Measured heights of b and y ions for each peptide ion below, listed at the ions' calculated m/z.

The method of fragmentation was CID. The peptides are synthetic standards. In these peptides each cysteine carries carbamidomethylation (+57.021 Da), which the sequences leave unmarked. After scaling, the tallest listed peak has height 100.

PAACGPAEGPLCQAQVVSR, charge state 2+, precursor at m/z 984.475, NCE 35
- 361.219 (int. 12) y3
- 400.165 (int. 6) b4
- 457.186 (int. 6) b5
- 460.288 (int. 10) y4
- 554.239 (int. 2) b6
- 579.308 (int. 1) y10++
- 588.346 (int. 12) y5
- 625.276 (int. 9) b7
- 659.383 (int. 14) y6
- 672.340 (int. 1) y12++
- 754.319 (int. 36) b8
- 756.385 (int. 7) y14++
- 784.896 (int. 8) y15++
- 787.442 (int. 11) y7
- 811.340 (int. 9) b9
- 864.911 (int. 18) y16++
- 900.430 (int. 20) y17++
- 908.393 (int. 1) b10
- 935.949 (int. 3) y18++
- 947.473 (int. 17) y8
- 1021.477 (int. 6) b11
- 1060.557 (int. 2) y9
- 1157.609 (int. 30) y10
- 1181.508 (int. 3) b12
- 1214.631 (int. 100) y11
- 1309.566 (int. 5) b13
- 1343.674 (int. 21) y12
- 1380.604 (int. 4) b14
- 1414.711 (int. 3) y13
- 1508.662 (int. 4) b15
- 1511.763 (int. 19) y14
- 1568.785 (int. 15) y15
- 1607.730 (int. 7) b16
- 1706.799 (int. 6) b17
- 1728.816 (int. 2) y16
- 1793.831 (int. 2) b18
- 1799.853 (int. 1) y17
- 1870.890 (int. 1) y18

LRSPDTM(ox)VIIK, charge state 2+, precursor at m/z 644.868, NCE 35
- 260.197 (int. 35) y2
- 270.192 (int. 15) b2
- 285.156 (int. 1) b5++
- 310.196 (int. 1) y5++
- 357.224 (int. 7) b3
- 373.281 (int. 19) y3
- 409.197 (int. 19) b7++
- 418.233 (int. 4) y7++
- 454.277 (int. 1) b4
- 458.731 (int. 66) b8++
- 466.760 (int. 2) y8++
- 472.349 (int. 9) y4
- 510.276 (int. 2) y9++
- 515.273 (int. 28) b9++
- 569.304 (int. 87) b5
- 571.816 (int. 8) b10++
- 588.326 (int. 3) y10++
- 619.385 (int. 3) y5
- 670.352 (int. 4) b6
- 720.432 (int. 51) y6
- 817.387 (int. 21) b7
- 835.459 (int. 2) y7
- 916.456 (int. 70) b8
- 932.512 (int. 11) y8
- 1019.544 (int. 19) y9
- 1029.540 (int. 100) b9
- 1142.624 (int. 51) b10

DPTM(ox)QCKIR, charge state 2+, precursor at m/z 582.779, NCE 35
- 175.119 (int. 1) y1
- 213.087 (int. 1) b2
- 288.203 (int. 1) y2
- 314.135 (int. 1) b3
- 416.298 (int. 1) y3
- 426.215 (int. 2) y6++
- 461.170 (int. 1) b4
- 476.739 (int. 7) y7++
- 495.723 (int. 1) b8++
- 525.265 (int. 100) y8++
- 576.329 (int. 1) y4
- 589.229 (int. 1) b5
- 704.387 (int. 2) y5
- 749.259 (int. 1) b6
- 851.423 (int. 1) y6
- 877.354 (int. 1) b7
- 952.470 (int. 1) y7
- 990.438 (int. 1) b8

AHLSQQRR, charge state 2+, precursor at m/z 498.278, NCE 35
- 175.119 (int. 43) y1
- 205.113 (int. 2) b4++
- 209.103 (int. 100) b2
- 269.143 (int. 3) b5++
- 294.172 (int. 3) y4++
- 322.187 (int. 71) b3
- 331.220 (int. 4) y2
- 333.172 (int. 8) b6++
- 337.688 (int. 8) y5++
- 394.230 (int. 29) y6++
- 409.219 (int. 21) b4
- 411.222 (int. 23) b7++
- 459.279 (int. 17) y3
- 462.760 (int. 39) y7++
- 537.278 (int. 9) b5
- 587.337 (int. 10) y4
- 665.337 (int. 8) b6
- 674.369 (int. 24) y5
- 787.453 (int. 16) y6
- 821.438 (int. 60) b7

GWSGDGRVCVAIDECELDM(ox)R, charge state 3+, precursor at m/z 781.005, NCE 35
- 244.108 (int. 19) b2
- 322.154 (int. 37) y2
- 331.140 (int. 14) b3
- 340.158 (int. 27) y5++
- 388.162 (int. 4) b4
- 408.193 (int. 17) b8++
- 420.173 (int. 6) y6++
- 437.181 (int. 58) y3
- 484.694 (int. 20) y7++
- 488.209 (int. 31) b9++
- 503.188 (int. 57) b5
- 537.743 (int. 27) b10++
- 542.208 (int. 30) y8++
- 550.265 (int. 40) y4
- 560.210 (int. 44) b6
- 573.261 (int. 37) b11++
- 598.750 (int. 23) y9++
- 629.803 (int. 95) b12++
- 634.268 (int. 58) y10++
- 679.308 (int. 57) y5
- 683.802 (int. 18) y11++
- 687.317 (int. 71) b13++
- 716.311 (int. 57) b7
- 751.838 (int. 69) b14++
- 813.352 (int. 33) y13++
- 815.379 (int. 28) b8
- 839.339 (int. 69) y6
- 891.403 (int. 24) y14++
- 919.913 (int. 25) y15++
- 952.917 (int. 86) b17++
- 968.381 (int. 32) y7
- 975.410 (int. 36) b9
- 977.427 (int. 52) y16++
- 1005.938 (int. 48) y17++
- 1010.430 (int. 45) b18++
- 1049.453 (int. 100) y18++
- 1074.479 (int. 40) b10
- 1083.408 (int. 93) y8
- 1142.493 (int. 4) y19++
- 1145.516 (int. 30) b11
- 1196.492 (int. 32) y9
- 1258.600 (int. 30) b12
- 1267.529 (int. 9) y10
- 1366.598 (int. 8) y11
- 1373.627 (int. 1) b13

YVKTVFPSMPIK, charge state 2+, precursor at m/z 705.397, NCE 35
- 260.197 (int. 1) y2
- 263.139 (int. 6) b2
- 357.250 (int. 22) y3
- 369.713 (int. 1) b6++
- 391.234 (int. 14) b3
- 410.225 (int. 1) y7++
- 418.239 (int. 1) b7++
- 488.290 (int. 3) y4
- 492.282 (int. 25) b4
- 510.283 (int. 1) y9++
- 527.276 (int. 1) b9++
- 574.331 (int. 99) y10++
- 575.322 (int. 87) y5
- 591.350 (int. 34) b5
- 623.865 (int. 7) y11++
- 632.344 (int. 3) b11++
- 672.375 (int. 66) y6
- 738.419 (int. 30) b6
- 819.443 (int. 94) y7
- 835.471 (int. 3) b7
- 918.512 (int. 56) y8
- 922.503 (int. 2) b8
- 1019.559 (int. 100) y9
- 1053.544 (int. 14) b9
- 1147.654 (int. 18) y10
- 1150.597 (int. 2) b10
- 1246.723 (int. 1) y11
- 1263.681 (int. 7) b11

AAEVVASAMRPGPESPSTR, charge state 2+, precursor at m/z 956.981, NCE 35
- 272.124 (int. 1) b3
- 363.199 (int. 1) y3
- 371.193 (int. 9) b4
- 460.251 (int. 13) y4
- 464.230 (int. 1) y9++
- 470.261 (int. 6) b5
- 541.298 (int. 3) b6
- 542.281 (int. 3) y10++
- 542.284 (int. 3) b11++
- 547.283 (int. 62) y5
- 607.801 (int. 5) y11++
- 619.322 (int. 2) b13++
- 628.330 (int. 3) b7
- 643.320 (int. 3) y12++
- 676.326 (int. 1) y6
- 699.367 (int. 4) b8
- 722.354 (int. 7) y14++
- 727.359 (int. 22) b15++
- 773.379 (int. 7) y7
- 821.422 (int. 62) y16++
- 830.400 (int. 11) y8
- 830.408 (int. 11) b9
- 885.944 (int. 6) y17++
- 921.462 (int. 12) y18++
- 927.453 (int. 100) y9
- 986.509 (int. 44) b10
- 1083.554 (int. 4) y10
- 1083.562 (int. 4) b11
- 1140.583 (int. 6) b12
- 1214.595 (int. 2) y11
- 1237.636 (int. 3) b13
- 1285.632 (int. 2) y12
- 1366.678 (int. 84) b14
- 1372.664 (int. 2) y13
- 1443.701 (int. 3) y14
- 1453.710 (int. 16) b15
- 1542.769 (int. 2) y15
- 1550.763 (int. 1) b16
- 1637.795 (int. 5) b17
- 1738.843 (int. 10) b18

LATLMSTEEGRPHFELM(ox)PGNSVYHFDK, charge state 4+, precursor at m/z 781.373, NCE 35
- 237.115 (int. 1) y5+++
- 262.140 (int. 1) y2
- 270.138 (int. 1) y6+++
- 273.637 (int. 1) y4++
- 286.176 (int. 2) b3
- 299.148 (int. 1) y7+++
- 337.163 (int. 1) y8+++
- 355.169 (int. 2) y5++
- 356.170 (int. 2) y9+++
- 399.260 (int. 3) b4
- 404.703 (int. 1) y6++
- 409.208 (int. 3) y3
- 437.533 (int. 1) y11+++
- 448.219 (int. 4) y7++
- 475.227 (int. 1) y12+++
- 475.238 (int. 1) b13+++
- 505.241 (int. 4) y8++
- 518.242 (int. 2) y13+++
- 524.261 (int. 3) b14+++
- 530.301 (int. 2) b5
- 546.267 (int. 6) y4
- 567.264 (int. 5) y14+++
- 567.275 (int. 5) b15+++
- 582.278 (int. 16) y10++
- 595.298 (int. 2) b11++
- 612.951 (int. 3) y15+++
- 617.333 (int. 4) b6
- 643.824 (int. 6) b12++
- 645.302 (int. 5) y16+++
- 655.795 (int. 5) y11++
- 686.333 (int. 7) b18+++
- 697.335 (int. 5) y17+++
- 705.340 (int. 10) b19+++
- 709.330 (int. 31) y5
- 712.337 (int. 7) y12++
- 712.354 (int. 7) b13++
- 718.380 (int. 9) b7
- 743.354 (int. 13) b20+++
- 759.357 (int. 26) y19+++
- 772.365 (int. 55) b21+++
- 802.371 (int. 7) y20+++
- 805.388 (int. 3) b22+++
- 808.399 (int. 6) y6
- 836.053 (int. 15) y21+++
- 847.423 (int. 4) b8
- 850.393 (int. 9) y14++
- 850.409 (int. 9) b15++
- 865.064 (int. 42) y22+++
- 895.431 (int. 13) y7
- 905.428 (int. 15) b24+++
- 906.951 (int. 11) b16++
- 908.744 (int. 51) y23+++
- 918.922 (int. 7) y15++
- 946.439 (int. 25) y24+++
- 954.451 (int. 16) b25+++
- 967.449 (int. 6) y16++
- 976.466 (int. 5) b9
- 980.469 (int. 100) b17++
- 992.793 (int. 12) b26+++
- 1003.800 (int. 22) y26+++
- 1009.474 (int. 16) y8
- 1028.995 (int. 5) b18++
- 1033.487 (int. 5) b10
- 1045.499 (int. 4) y17++
- 1057.506 (int. 10) b19++
- 1066.495 (int. 10) y9
- 1114.527 (int. 12) b20++
- 1138.531 (int. 2) y19++
- 1163.548 (int. 14) y10
- 1189.588 (int. 1) b11
- 1253.576 (int. 1) y21++
- 1286.641 (int. 1) b12
- 1289.109 (int. 2) b23++
- 1310.583 (int. 2) y11
- 1357.639 (int. 1) b24++
- 1362.613 (int. 1) y23++
- 1488.686 (int. 1) b26++
- 1505.197 (int. 1) y26++
- 1552.710 (int. 1) y13
- 1812.895 (int. 1) b16